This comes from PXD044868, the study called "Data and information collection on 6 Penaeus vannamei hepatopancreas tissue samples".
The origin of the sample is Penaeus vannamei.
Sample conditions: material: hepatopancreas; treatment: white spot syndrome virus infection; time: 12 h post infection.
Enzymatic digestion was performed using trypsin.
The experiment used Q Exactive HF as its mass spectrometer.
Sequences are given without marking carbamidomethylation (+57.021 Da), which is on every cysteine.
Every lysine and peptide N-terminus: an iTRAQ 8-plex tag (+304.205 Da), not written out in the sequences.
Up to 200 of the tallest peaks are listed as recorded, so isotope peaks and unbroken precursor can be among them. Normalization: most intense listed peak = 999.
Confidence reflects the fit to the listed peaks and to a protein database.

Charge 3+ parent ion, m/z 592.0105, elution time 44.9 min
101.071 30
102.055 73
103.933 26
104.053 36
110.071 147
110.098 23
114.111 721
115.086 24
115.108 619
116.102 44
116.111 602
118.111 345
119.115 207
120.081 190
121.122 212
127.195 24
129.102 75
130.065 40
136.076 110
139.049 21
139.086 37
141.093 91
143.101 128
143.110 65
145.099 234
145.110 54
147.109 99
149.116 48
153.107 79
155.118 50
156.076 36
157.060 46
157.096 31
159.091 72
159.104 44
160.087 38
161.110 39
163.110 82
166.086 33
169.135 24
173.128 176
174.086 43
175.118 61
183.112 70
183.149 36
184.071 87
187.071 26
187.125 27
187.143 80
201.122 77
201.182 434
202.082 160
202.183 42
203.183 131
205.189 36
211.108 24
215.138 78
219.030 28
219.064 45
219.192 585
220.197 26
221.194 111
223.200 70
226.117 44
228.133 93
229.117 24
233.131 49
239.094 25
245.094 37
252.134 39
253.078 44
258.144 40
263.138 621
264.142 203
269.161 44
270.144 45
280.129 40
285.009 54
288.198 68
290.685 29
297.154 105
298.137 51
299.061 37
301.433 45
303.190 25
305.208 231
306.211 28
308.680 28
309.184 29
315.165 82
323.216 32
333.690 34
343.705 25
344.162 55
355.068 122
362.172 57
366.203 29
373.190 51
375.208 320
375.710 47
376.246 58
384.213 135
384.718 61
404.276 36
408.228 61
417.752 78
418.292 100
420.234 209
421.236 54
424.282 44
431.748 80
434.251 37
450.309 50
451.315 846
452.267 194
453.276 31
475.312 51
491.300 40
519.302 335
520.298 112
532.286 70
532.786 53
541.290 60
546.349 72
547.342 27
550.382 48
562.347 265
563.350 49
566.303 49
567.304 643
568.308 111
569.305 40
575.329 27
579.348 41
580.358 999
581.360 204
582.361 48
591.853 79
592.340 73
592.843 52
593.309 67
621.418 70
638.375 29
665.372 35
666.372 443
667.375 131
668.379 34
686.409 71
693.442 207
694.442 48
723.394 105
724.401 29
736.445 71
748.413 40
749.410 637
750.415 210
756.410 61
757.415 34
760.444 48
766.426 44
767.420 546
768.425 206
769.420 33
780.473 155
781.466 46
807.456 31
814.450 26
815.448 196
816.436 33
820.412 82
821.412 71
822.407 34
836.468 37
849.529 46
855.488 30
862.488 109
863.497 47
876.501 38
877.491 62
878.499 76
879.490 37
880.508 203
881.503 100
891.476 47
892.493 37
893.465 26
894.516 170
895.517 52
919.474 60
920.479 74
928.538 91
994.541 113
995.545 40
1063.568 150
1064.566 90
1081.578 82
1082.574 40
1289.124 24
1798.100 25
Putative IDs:
1. FDVTINSIEK	0.98
Modifications: only the fixed ones; Explained intensity: 47%; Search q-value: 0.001; Protein: Ribosomal protein S24 (C7M84_020799, A0A423SB40); Protein positions: 79-88; Organism: Penaeus vannamei; Measured neutral mass: 1773.010 Da; Order taken from the database: F1-D2
Fragment matches: 102.055 = immonium E; 114.111 = reporter ion; 115.108 = reporter ion; 116.102 = reporter ion; 116.111 = reporter ion; 118.111 = reporter ion; 119.115 = reporter ion; 121.122 = reporter ion; 290.685 = y2++; 297.154 = int(INS-H2O); 315.165 = int(INS); 424.282 = a1+; 451.315 = y1+; 562.347 = y2-H2O+; 563.350 = y2-H2O+ iso1; 567.304 = b2+; 568.308 = b2+ iso1; 580.358 = y2+; 581.360 = y2+ iso1; 582.361 = y2+ iso2; 638.375 = a3+; 666.372 = b3+; 667.375 = b3+ iso1; 668.379 = b3+ iso2; 693.442 = y3+; 694.442 = y3+ iso1; 749.410 = b4-H2O+; 750.415 = b4-H2O+ iso1; 767.420 = b4+; 768.425 = b4+ iso1; 780.473 = y4+; 862.488 = b5-H2O+; 863.497 = b5-H2O+ iso1; 876.501 = y5-H2O+; 877.491 = y5-NH3+; 880.508 = b5+; 894.516 = y5+; 895.517 = y5+ iso1; 994.541 = b6+; 995.545 = b6+ iso1; 1063.568 = b7-H2O+; 1064.566 = b7-H2O+ iso1; 1081.578 = b7+; 1082.574 = b7+ iso1